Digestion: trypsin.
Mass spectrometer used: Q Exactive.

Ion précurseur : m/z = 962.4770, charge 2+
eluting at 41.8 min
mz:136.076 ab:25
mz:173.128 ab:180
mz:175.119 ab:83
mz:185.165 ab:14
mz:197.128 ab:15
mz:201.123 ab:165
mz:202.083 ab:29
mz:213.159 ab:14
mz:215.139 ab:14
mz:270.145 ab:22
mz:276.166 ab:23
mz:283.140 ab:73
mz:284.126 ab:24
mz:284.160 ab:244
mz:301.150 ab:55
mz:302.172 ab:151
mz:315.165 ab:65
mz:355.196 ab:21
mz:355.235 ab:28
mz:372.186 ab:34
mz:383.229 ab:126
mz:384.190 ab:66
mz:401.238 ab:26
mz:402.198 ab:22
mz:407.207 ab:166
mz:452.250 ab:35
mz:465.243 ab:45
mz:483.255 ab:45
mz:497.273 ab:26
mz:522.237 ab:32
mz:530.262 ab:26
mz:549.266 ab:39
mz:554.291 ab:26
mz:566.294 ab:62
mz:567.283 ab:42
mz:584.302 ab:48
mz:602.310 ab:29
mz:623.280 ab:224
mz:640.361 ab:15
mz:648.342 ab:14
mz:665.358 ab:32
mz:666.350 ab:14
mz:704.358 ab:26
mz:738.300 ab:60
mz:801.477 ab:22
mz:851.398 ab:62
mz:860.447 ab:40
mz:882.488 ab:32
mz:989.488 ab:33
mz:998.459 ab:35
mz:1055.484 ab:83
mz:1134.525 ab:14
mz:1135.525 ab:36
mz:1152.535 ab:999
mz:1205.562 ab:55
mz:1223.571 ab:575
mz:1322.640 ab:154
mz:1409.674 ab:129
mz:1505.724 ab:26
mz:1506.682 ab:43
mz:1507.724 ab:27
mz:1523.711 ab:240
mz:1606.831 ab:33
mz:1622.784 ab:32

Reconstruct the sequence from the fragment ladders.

For precursor m/z 962.4770 and charge 2+: neutral mass 1922.939 Da.

y series read C-terminus first; origin at water plus a proton (19.018):
y1 175.119: +156.101 = R
y2 276.166: +101.047 = T
y3 407.207: +131.041 = M
y4 522.237: +115.030 = D
y5 623.280: +101.043 = T
y6 738.300: +115.020 = D
y7 851.398: +113.098 = L/I
y8 998.459: +147.061 = F
y9 1055.484: +57.025 = G
y10 1152.535: +97.051 = P
y11 1223.571: +71.036 = A
y12 1322.640: +99.069 = V
y13 1409.674: +87.034 = S
y14 1523.711: +114.037 = N
y15 1622.784: +99.073 = V
MH+ exceeds the last y ion by 301.16, corresponding to a gap (residues unknown)

b ladder, starting at 1.007 for a proton, read from the N-terminus:
b2 201.123: +200.116 = possibly L/I + S, or T + V
b3 302.172: +101.049 = T
b4 401.238: +99.066 = V
b6 602.310: +201.072 = possibly N + S

Sequence with mass gaps: {200.116}TVNSVAPGFLDTDMTR. L stands for leucine or isoleucine, which have the same mass.

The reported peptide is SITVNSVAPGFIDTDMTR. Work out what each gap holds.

200.116: SI, 200.116 by calculation
The peptide's calculated mass is 1922.941 Da.

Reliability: 99%
Assignments: [(173.128, "a2+"), (175.119, "y1+"), (197.128, "int IT-H2O"), (201.123, "b2+"), (202.083, "int NS"), (215.139, "int IT"), (276.166, "y2+"), (283.140, "int VNS-H2O"), (284.160, "b3-H2O+"), (301.150, "int VNS"), (302.172, "b3+"), (315.165, "int TVN"), (355.196, "int SVAP"), (372.186, "int NSVA"), (383.229, "b4-H2O+"), (401.238, "b4+"), (402.198, "int TVNS"), (407.207, "y3+"), (497.273, "b5-H2O+"), (522.237, "y4+"), (530.262, "int PGFID"), (584.302, "b6-H2O+"), (602.310, "b6+"), (623.280, "y5+"), (738.300, "y6+"), (851.398, "y7+"), (998.459, "y8+"), (1055.484, "y9+"), (1134.525, "y10-H2O+"), (1152.535, "y10+"), (1205.562, "y11-H2O+"), (1223.571, "y11+"), (1322.640, "y12+"), (1409.674, "y13+"), (1506.682, "y14-NH3+"), (1523.711, "y14+"), (1622.784, "y15+")]